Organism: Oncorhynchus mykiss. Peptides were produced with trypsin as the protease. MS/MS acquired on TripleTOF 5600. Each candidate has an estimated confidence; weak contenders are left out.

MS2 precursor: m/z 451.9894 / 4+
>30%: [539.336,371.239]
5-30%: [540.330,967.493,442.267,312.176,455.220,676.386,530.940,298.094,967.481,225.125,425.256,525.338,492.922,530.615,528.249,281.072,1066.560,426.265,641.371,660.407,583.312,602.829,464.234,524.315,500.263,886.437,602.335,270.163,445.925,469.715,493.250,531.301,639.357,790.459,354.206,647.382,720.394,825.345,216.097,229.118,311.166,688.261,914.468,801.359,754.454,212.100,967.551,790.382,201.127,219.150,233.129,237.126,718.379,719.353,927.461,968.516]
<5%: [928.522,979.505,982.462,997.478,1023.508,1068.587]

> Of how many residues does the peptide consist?
The peptide is 16 residues long.

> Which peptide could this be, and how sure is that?
NTLIC(cam)HVSGFHPAPVR (high, 99%)

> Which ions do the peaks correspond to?
- 371.239: y3
- 539.336: y5
- 676.386: y6
- 967.493: y9
- 1066.560: y10
- 602.335: y11 2+
- 492.922: y13 3+
- 530.615: y14 3+
- 216.097: b2
- 442.267: b4
- 982.462: b9
- 455.220: b12 3+
- 425.256: y4-NH3
- 311.166: b3-H2O
- 298.094: internal C(cam)H